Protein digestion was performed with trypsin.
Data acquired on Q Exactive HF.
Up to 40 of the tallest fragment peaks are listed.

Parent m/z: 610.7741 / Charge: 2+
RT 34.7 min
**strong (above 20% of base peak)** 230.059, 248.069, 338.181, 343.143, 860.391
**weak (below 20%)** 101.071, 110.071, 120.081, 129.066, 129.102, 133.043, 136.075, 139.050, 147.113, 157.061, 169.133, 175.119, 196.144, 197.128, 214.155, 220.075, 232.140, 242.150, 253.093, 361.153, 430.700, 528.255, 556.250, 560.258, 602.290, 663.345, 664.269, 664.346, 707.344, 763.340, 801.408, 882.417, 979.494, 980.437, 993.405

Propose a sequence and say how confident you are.
C[Carbamidomethyl]SIPVGMEDGR, very strong

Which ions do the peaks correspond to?
860.391,y8
343.143,b3-H2O
248.069,b2
230.059,b2-H2O
232.140,y2
664.269,y6
175.119,y1
197.128,internal PV
169.133,internal PV-CO
361.153,b3
763.340,y7
430.700,y8++
220.075,a2
133.043,a1

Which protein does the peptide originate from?
Uncharacterized protein LOC116289133 (LOC116289133, A0A6P8H652, Actinia tenebrosa), residues 511 to 521.

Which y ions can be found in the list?
y1, y2, y6, y7 and y8.

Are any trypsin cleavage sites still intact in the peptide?
None present.